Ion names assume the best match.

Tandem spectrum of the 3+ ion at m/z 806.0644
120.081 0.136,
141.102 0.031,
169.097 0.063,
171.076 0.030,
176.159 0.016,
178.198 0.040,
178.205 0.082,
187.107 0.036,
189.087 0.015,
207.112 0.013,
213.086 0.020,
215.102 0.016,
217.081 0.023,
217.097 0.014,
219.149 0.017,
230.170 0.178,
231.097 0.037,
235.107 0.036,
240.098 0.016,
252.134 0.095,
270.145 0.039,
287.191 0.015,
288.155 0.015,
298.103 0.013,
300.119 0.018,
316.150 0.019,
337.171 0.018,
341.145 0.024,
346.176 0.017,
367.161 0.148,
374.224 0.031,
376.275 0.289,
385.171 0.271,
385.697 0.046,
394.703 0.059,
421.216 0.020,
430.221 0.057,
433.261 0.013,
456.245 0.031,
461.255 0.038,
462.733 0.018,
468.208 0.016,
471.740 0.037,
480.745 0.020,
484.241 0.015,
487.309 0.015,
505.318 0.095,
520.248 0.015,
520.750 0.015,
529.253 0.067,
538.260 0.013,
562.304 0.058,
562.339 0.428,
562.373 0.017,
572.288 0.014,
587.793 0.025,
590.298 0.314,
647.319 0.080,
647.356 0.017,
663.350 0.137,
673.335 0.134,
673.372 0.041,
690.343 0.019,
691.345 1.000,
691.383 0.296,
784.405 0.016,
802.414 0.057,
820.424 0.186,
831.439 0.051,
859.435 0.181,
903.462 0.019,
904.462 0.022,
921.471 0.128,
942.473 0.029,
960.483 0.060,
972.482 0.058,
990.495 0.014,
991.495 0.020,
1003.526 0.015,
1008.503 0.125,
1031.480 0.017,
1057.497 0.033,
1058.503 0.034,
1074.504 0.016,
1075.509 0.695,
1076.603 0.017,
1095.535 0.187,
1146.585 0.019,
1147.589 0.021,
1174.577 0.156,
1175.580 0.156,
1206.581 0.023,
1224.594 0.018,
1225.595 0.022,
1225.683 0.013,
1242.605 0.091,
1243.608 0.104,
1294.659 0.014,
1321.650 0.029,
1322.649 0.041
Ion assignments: Imm-F at 120.081 | int PA-CO at 141.102 | int PA at 169.097 | int ST-H2O at 171.076 | int DV-CO at 187.107 | int ST at 189.087 | int FS-CO at 207.112 | int ET-H2O at 213.086 | int DV at 215.102 | int SE at 217.081 | int FS-H2O at 217.097 | whole tag at 230.170 | int ET at 231.097 | int FS at 235.107 | int TPA-H2O at 252.134 | int TPA at 270.145 | b(1) at 287.191 | int TDV at 316.150 | b(2) at 374.224 | y(1) at 376.275 | int PATD at 385.171 | a(3) at 433.261 | b(3) at 461.255 | int PATDV at 484.241 | y(2)-H2O at 487.309 | y(2) at 505.318 | a(4) at 562.304 | y(3) at 562.339 | b(4)-H2O at 572.288 | b(4) at 590.298 | a(5) at 663.350 | b(5)-H2O at 673.335 | y(4)-H2O at 673.372 | b(5) at 691.345 | y(4) at 691.383 | y(5)-H2O at 802.414 | y(5) at 820.424 | a(7) at 831.439 | b(7) at 859.435 | y(6)-H2O at 903.462 | y(6) at 921.471 | b(8)-H2O at 942.473 | b(8) at 960.483 | y(7)-H2O at 990.495 | y(7) at 1008.503 | b(9)-H2O at 1057.497 | b(9)-H2O iso1 at 1058.503 | b(9) at 1075.509 | y(8) at 1095.535 | a(10) at 1146.585 | a(10) iso1 at 1147.589 | b(10) at 1174.577 | b(10) iso1 at 1175.580 | y(9)-H2O at 1224.594 | y(9)-H2O iso1 at 1225.595 | y(9) at 1242.605 | y(9) iso1 at 1243.608 | b(11) at 1321.650 | b(11) iso1 at 1322.649
Proposed sequence: [+229.1629]-GSSETPATDVFSSTEEGEK[+229.1629] (0.99)
Elemental formula: C96[13C]8H164N22[15N]2O41; Calculated mass: 2415.1695 Da; Measured neutral mass: 2415.171 Da

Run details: Derived from Mus musculus. Recorded for this sample: run type: fraction series; material: liver; genotype: Hlcs floxed; time: 24 h fasted; tmt mix: eGFP-injected control and iCre-injected Hlcs liver knockout; fraction: 24. Proteins were digested with trypsin. Acquired on Orbitrap Fusion Lumos with HCD.